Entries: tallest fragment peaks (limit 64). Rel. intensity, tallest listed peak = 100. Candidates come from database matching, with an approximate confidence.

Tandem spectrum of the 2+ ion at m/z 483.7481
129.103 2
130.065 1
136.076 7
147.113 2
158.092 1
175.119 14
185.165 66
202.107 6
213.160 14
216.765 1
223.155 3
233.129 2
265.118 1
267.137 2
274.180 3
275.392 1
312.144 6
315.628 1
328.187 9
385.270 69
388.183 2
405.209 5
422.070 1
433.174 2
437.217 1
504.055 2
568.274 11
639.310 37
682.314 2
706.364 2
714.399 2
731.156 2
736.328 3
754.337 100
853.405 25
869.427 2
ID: IVDAYTER, 99%
Chemical formula: C42H67N11O15
Theoretical neutral mass: 965.4818 Da
Mass error: -0.2 ppm
Share of listed intensity explained: 72%
Source protein: Transcription termination/antitermination protein NusA (nusA, A0A2K8U6C4)
Residues: 131-138
Taxon: Candidatus Thiodictyon
Observed mass: 965.482 Da
Residues whose order the peaks leave open: T6-E7
Peak labels: y6 (754.337), a2 (185.165), y5 (639.310), y7 (853.405), b2 (213.160), y1 (175.119), y4 (568.274), b3 (328.187), immonium Y (136.076), y3 (405.209), y6-18 (736.328), y3-17 (388.183), int. YT (265.118), y1-17 (158.092)

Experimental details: Sample from Candidatus Thiodictyon syntrophicum str. Cad16. Recorded for this sample: strain: Cad16T; genome: GCA_002813775.1; material: cells from in situ dialysis bag culture; medium: autotrophic Pfennig's medium II; setting: Lake Cadagno chemocline, in situ. Proteolysis: trypsin. Precursors were fragmented using HCD; instrument: Q Exactive.